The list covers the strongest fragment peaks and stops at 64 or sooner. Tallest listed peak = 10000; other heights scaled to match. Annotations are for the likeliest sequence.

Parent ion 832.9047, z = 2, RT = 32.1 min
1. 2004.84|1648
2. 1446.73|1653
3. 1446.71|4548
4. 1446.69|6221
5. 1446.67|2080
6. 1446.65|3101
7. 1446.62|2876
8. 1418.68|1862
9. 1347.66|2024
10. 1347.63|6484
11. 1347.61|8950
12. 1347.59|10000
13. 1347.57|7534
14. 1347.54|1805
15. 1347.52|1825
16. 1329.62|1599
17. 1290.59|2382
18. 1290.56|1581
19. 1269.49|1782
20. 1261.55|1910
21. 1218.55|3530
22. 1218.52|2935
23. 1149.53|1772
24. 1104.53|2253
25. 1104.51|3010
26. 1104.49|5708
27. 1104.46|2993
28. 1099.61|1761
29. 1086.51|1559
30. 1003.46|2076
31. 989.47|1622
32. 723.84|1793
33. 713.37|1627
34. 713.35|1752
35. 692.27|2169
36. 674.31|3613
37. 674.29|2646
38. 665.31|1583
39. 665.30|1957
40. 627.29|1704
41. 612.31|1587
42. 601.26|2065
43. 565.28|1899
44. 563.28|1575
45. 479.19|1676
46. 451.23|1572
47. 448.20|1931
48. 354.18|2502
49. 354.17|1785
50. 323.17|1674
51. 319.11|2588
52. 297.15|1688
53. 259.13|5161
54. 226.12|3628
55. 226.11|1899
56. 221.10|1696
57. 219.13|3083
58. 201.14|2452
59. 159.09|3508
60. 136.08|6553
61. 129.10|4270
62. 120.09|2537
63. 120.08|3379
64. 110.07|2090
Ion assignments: 110.07 (imm. H); 120.08 (imm. F); 136.08 (imm. Y); 159.09 (imm. W); 219.13 (y2); 448.20 (int. HYF); 612.31 (int. PTLHY); 665.30 (b11-H2O++); 674.31 (b11++); 713.37 (b6); 723.84 (b12++); 989.47 (b8); 1086.51 (b9-H2O); 1104.49 (b9); 1290.59 (b10); 1329.62 (b11-H2O); 1347.59 (b11); 1347.63 (y11-H2O); 1418.68 (a12); 1446.67 (b12)
Assignment: TPTLHYFEDWGVVT (confidence 90%)
Mass error: +4.0 ppm | Share of listed intensity explained: 35% | Bonds covered: 6 of 13 | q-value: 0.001 | Protein: Dermatan-sulfate epimerase (DSE, Q9UL01)

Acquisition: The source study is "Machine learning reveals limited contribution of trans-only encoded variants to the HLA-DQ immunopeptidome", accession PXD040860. The biological material was derived from Homo sapiens. Recorded for this sample: run type: fraction series; strain: IHW09004; material: HLA-homozygous B lymphoblastoid cells; medium: RPMI with 15% fetal bovine serum and sodium pyruvate; extract: HLA-DQ-bound peptides (SPVL3 antibody affinity eluate); fraction: RP-HPLC fraction 25. Enzyme: none (no digestion step). Acquisition instrument: TripleTOF 5600.